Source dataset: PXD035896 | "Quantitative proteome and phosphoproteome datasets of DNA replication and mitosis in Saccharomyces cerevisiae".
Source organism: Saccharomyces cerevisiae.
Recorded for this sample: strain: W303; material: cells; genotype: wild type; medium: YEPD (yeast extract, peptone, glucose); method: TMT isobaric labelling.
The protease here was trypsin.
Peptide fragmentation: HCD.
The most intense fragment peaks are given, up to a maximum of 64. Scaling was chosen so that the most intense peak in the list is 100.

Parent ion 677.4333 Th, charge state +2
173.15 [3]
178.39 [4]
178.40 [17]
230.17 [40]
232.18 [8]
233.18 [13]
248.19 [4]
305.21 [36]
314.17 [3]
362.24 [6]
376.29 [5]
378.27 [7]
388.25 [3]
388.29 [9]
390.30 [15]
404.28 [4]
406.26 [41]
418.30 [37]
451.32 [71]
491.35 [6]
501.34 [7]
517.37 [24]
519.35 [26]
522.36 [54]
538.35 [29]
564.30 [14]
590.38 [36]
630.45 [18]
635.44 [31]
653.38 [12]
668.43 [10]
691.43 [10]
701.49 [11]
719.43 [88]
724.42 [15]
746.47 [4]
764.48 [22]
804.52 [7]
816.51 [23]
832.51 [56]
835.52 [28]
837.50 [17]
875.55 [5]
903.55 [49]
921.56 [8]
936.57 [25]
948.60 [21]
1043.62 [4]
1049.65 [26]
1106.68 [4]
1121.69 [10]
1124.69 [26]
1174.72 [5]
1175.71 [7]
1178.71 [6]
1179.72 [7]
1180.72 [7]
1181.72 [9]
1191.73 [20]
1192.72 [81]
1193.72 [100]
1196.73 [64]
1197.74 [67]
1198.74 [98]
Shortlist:
* [TMTpro]-IVLADSK[TMTpro] (prob. 99%)
Mods: a TMTpro tag on the N-terminus and a TMTpro tag on K7; Elemental formula: C49[13C]14H110N10[15N]4O17; Calculated monoisotopic mass: 1352.8524 Da; Intensity explained: 26%; Protein match: Pre-rRNA-processing protein PNO1 (PNO1, Q99216); Organism: Saccharomyces cerevisiae
Annotated peaks: intact tag (305.21), a1 (390.30), b1 (418.30), y1 (451.32), b2 (517.37), y2 (538.35), b3 (630.45), y3 (653.38), precursor-H2O^2 (668.43), b4 (701.49), y4 (724.42), b5 (816.51), y5 (837.50), a6 (875.55), b6 (903.55), y6 (936.57)